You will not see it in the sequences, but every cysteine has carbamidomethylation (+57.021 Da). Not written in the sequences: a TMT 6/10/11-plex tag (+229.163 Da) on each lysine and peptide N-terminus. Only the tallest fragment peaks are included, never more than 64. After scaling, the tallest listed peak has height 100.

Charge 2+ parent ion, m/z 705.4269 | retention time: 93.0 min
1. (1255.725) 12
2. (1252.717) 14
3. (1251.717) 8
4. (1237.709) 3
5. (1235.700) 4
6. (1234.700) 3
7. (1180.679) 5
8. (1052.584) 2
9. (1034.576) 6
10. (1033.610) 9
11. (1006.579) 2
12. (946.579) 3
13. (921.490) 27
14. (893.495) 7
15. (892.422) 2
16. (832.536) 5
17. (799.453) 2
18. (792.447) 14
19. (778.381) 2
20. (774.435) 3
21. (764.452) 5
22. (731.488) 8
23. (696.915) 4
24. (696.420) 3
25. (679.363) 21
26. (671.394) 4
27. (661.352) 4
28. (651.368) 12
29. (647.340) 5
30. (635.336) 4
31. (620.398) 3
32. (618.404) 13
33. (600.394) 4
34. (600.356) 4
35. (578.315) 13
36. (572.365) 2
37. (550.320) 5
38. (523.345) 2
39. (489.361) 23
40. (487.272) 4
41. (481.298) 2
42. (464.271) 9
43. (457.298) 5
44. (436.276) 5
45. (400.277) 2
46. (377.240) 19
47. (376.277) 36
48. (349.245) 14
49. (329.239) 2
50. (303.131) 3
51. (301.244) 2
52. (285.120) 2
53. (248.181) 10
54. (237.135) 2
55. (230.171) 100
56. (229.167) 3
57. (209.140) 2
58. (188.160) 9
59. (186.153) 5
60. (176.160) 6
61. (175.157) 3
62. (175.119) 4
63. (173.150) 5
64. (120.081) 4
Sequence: FSNTLELK
P(correct): 0.99
Mods: only the fixed ones | Formula: C59[13C]8H110N12[15N]2O18 | Theoretical neutral mass: 1408.8332 Da | Precursor mass error: +4.3 ppm | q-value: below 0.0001 | Protein: Unconventional myosin-Ie (Myo1e, E9Q634) | Position in protein: 873-880 | Taxon: Mus musculus | Precursor neutral mass: 1408.839 Da | Order not fixed by the main ion series: none
Explained peaks: y1 = 376.277; y2 = 489.361; y3 = 618.404; y4 = 731.488; y5 = 832.536; y6 = 946.579; y7 = 1033.610; b1 = 377.240; b2 = 464.271; b3 = 578.315; b4 = 679.363; b5 = 792.447; b6 = 921.490; b7 = 1034.576; y3-H2O = 600.394; b4-H2O = 661.352; b5-H2O = 774.435; a1 = 349.245; a2 = 436.276; a3 = 550.320; a4 = 651.368; a5 = 764.452; a6 = 893.495; a7 = 1006.579; prec-H2O^2 = 696.420; prec-NH3^2 = 696.915; int. SNT-H2O = 285.120; int. SNT = 303.131; Imm-F = 120.081; cleaved tag = 230.171

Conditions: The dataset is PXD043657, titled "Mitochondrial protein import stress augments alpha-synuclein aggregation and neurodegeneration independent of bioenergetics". Material from Mus musculus was analysed. Experimental condition: material: spinal cord, Triton X-100 insoluble fraction; extract: 0.5% Triton X-100 insoluble fraction. The proteins underwent trypsin digestion. For these measurements the instrument was Orbitrap Fusion Lumos.